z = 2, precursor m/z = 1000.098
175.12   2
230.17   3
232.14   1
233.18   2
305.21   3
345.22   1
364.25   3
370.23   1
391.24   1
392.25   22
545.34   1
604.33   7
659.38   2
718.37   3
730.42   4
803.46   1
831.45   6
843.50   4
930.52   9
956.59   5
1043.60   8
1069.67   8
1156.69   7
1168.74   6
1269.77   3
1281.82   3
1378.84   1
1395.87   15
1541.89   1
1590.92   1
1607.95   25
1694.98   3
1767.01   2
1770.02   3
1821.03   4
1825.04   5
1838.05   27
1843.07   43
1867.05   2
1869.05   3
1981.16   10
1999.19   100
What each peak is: 175.12 -> y1; 232.14 -> y2; 305.21 -> whole tag; 345.22 -> y3; 364.25 -> a1; 392.25 -> b1; 545.34 -> y5; 604.33 -> b3; 659.38 -> y6; 718.37 -> b4; 730.42 -> y7; 803.46 -> a5; 831.45 -> b5; 843.50 -> y8; 930.52 -> b6; 956.59 -> y9; 1043.60 -> b7; 1069.67 -> y10; 1156.69 -> b8; 1168.74 -> y11; 1269.77 -> b9; 1281.82 -> y12; 1378.84 -> y13-NH3; 1395.87 -> y13; 1541.89 -> b12; 1590.92 -> y15-NH3; 1607.95 -> y15; 1999.19 -> p
Interpretation: [+304.2071]-SPDNLVLLLANSIIGR
Reliability: 99%
Formula: C83[13C]7H156N22[15N]2O26 | Theoretical neutral mass: 1998.1798 Da | Explained intensity: 70% | Protein: Cytochrome b-c1 complex subunit 1, mitochondrial (LOC103055348, A0A9F2MWI5) | Precursor neutral mass: 1998.181 Da

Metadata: Organism(s): Python bivittatus. Enzyme: trypsin. Acquisition was done on Q Exactive HF-X. The peak lists were processed by MaxQuant, which moves fragments of known charge to their 1+ m/z.